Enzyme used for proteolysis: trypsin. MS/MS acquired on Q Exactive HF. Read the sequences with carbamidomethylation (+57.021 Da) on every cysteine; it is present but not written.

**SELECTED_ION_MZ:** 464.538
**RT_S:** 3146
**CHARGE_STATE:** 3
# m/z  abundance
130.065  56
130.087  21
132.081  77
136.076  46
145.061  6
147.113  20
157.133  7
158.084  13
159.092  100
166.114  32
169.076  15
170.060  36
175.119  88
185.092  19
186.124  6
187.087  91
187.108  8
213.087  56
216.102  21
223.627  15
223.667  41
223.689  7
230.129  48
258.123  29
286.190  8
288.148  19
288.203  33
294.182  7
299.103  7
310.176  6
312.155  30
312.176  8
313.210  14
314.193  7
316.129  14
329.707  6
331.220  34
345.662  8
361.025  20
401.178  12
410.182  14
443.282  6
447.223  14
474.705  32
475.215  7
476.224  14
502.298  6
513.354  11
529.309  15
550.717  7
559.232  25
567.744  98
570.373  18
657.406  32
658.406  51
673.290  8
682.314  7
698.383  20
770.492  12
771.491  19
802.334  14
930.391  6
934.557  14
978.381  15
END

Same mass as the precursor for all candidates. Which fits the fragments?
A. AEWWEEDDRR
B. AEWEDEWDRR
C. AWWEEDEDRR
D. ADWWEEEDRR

AWWEEDEDRR, option C. Matched b and y ions per candidate: 6 for A, 4 for B, 10 for C and 6 for D.

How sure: 99%
Peak identities: 159.092: immonium W, 166.114: y(2)(2+), 175.119: y(1), 223.627: y(3)(2+), 230.129: a(2), 258.123: b(2), 288.148: y(4)(2+), 313.210: y(2)-18, 314.193: y(2)-17, 331.220: y(2), 345.662: y(5)(2+), 401.178: y(6)-18(2+), 410.182: y(6)(2+), 474.705: y(7)(2+), 559.232: y(8)-17(2+), 567.744: y(8)(2+), 673.290: y(5)-17, 802.334: y(6)-17, 930.391: y(7)-18
Likely co-fragmented peptide: GSPDVYLSGPIRK, 3+, precursor 463.59. Ions: 145.061: b(2), 147.113: y(1), 513.354: y(4), 570.373: y(5), 657.406: y(6), 770.492: y(7)